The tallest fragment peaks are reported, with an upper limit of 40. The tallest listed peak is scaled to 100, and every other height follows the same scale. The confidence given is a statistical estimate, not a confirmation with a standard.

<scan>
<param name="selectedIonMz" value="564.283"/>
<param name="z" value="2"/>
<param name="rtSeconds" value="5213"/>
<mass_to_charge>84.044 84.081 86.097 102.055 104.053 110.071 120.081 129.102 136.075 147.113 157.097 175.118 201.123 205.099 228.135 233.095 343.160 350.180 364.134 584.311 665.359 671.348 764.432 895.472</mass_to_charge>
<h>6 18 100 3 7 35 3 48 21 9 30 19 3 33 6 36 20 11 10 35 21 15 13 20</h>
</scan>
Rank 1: TMMVFGDAKK (90%)
Molecular formula: C49H82N12O14S2
Calculated monoisotopic mass: 1126.5515 Da
Intensity explained: 42%
Cleavages seen: 4 of 9
From protein: NAD(P) transhydrogenase subunit beta (pntB, Q88RH4)
Observed mass: 1126.551 Da
Order not fixed by the main ion series: T1-M2, F5-K9
Explained peaks: 129.102 y1-H2O; 233.095 b2; 205.099 a2; 665.359 y6; 895.472 y8; 84.081 K-NH3 immonium; 764.432 y7; 364.134 b3; 147.113 y1; 104.053 M immonium; 120.081 F immonium

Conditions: The sample comes from Pseudomonas putida KT2440. The sample: strain: PaW85 (KT2440 isogenic); material: whole cells; genotype: wild type; medium: M9 glucose + casamino acids; time: mid-log phase. Proteolytic enzyme: trypsin. Spectra were acquired on LTQ Orbitrap XL.